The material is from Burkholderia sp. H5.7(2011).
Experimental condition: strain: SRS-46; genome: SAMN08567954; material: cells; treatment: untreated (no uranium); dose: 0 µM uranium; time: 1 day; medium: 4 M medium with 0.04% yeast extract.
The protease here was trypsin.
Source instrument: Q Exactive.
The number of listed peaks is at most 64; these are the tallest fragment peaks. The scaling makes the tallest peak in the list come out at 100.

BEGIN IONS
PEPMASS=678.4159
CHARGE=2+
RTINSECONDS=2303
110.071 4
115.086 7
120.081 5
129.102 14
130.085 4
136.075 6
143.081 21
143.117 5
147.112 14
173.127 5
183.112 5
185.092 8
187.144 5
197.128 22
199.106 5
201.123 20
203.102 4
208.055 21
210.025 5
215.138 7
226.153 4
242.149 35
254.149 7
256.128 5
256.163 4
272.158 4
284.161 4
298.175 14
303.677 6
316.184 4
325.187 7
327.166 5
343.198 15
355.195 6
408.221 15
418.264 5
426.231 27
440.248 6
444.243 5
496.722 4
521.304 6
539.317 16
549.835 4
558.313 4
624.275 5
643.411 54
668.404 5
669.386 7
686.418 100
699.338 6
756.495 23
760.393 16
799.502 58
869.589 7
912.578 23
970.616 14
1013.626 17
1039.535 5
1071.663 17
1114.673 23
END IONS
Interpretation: AAVTTILPK[+43.0058]GTIK - 0.90
Error: -0.9 ppm | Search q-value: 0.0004 | Observed mass: 1354.817 Da | Residues the ladder does not order: P8-K9, G10-I12
Ions assigned:
115.09	a2
129.10	y1-H2O
130.09	y1-NH3
143.08	b2
147.11	y1
173.13	int VT-CO
183.11	int VT-H2O
185.09	int TT-H2O
187.14	int TI-CO
197.13	int TI-H2O
201.12	int VT
203.10	int TT
215.14	int TI
242.15	b3
254.15	int AVT-H2O
272.16	int AVT
298.18	int TTI-H2O
316.18	int TTI
325.19	b4-H2O
343.20	b4
418.26	y4
426.23	b5-H2O
444.24	b5
539.32	b6-H2O
668.40	y6-H2O
669.39	y6-NH3
686.42	y6
799.50	y7
912.58	y8
1013.63	y9
1114.67	y10